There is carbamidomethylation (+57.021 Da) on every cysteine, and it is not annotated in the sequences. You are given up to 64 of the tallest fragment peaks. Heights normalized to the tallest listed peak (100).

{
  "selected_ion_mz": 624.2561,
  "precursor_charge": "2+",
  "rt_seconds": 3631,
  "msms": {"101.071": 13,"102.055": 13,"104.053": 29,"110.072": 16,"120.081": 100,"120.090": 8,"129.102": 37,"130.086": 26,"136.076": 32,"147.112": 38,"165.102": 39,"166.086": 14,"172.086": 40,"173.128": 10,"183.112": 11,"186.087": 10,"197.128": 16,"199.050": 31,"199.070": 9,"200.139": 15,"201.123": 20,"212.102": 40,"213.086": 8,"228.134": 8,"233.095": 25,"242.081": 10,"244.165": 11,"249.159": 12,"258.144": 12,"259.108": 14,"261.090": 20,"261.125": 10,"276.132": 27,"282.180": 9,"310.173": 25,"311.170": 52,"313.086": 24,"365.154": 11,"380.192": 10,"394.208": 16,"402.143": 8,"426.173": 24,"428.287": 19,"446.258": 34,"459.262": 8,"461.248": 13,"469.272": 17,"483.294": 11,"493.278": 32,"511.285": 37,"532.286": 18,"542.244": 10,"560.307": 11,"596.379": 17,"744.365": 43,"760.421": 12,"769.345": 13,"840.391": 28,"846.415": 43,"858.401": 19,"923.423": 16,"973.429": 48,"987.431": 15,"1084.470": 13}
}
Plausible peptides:
1. MEM[Oxidation]ACDALYK	near certain
Mods: oxidation on M3
Elemental formula: C51H82N12O18S3
Theoretical neutral mass: 1246.5032 Da
Error: -4.5 ppm
Bond coverage: 5 of 9
Ion assignments: E immonium 102.055 | M immonium 104.053 | y1-H2O 129.102 | y1-NH3 130.086 | Y immonium 136.076 | y1 147.112 | a2 233.095 | b2 261.090 | y2 310.173 | y6 769.345 | y7 840.391 | y8-CH4SO 923.423 | y8 987.431

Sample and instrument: enzyme=trypsin. Fragmentation | HCD.